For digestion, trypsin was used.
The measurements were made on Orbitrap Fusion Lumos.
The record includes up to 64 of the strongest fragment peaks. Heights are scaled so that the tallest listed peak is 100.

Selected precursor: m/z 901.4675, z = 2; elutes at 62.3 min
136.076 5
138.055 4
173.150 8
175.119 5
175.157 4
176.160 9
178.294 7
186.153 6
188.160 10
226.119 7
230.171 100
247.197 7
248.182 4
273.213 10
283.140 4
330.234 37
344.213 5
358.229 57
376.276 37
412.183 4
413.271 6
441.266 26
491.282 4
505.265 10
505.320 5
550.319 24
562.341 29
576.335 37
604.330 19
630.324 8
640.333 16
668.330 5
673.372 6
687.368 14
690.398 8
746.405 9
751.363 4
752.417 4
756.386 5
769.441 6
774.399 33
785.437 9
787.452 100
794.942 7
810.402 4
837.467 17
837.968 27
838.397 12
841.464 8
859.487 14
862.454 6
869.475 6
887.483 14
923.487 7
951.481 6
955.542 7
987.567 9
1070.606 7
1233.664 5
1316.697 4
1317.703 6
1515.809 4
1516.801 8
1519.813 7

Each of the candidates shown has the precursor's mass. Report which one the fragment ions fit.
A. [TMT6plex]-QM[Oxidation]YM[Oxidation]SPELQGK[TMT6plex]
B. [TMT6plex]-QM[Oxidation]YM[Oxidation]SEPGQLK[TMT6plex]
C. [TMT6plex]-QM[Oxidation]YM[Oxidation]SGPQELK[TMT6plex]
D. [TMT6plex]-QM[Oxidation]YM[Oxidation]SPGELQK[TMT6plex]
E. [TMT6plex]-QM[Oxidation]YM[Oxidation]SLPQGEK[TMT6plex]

Choice E ([TMT6plex]-QM[Oxidation]YM[Oxidation]SLPQGEK[TMT6plex]). The b and y ions that match come to 5 for A, 5 for B, 5 for C, 5 for D and 9 for E.

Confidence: 99%
What each peak is:
376.276  y1
505.320  y2
562.341  y3
690.398  y4
787.452  y5
987.567  y7
358.229  b1
505.265  b2
668.330  b3
673.372  y4-NH3
769.441  y5-H2O
1070.606  y8-CH4SO
1233.664  y9-CH4SO
441.266  b2-CH4SO
604.330  b3-CH4SO
751.363  b4-CH4SO
838.397  b5-CH4SO
951.481  b6-CH4SO
330.234  a1
640.333  a3
283.140  internal-PQG
412.183  internal-PQGE
136.076  immonium Y
230.171  tag ion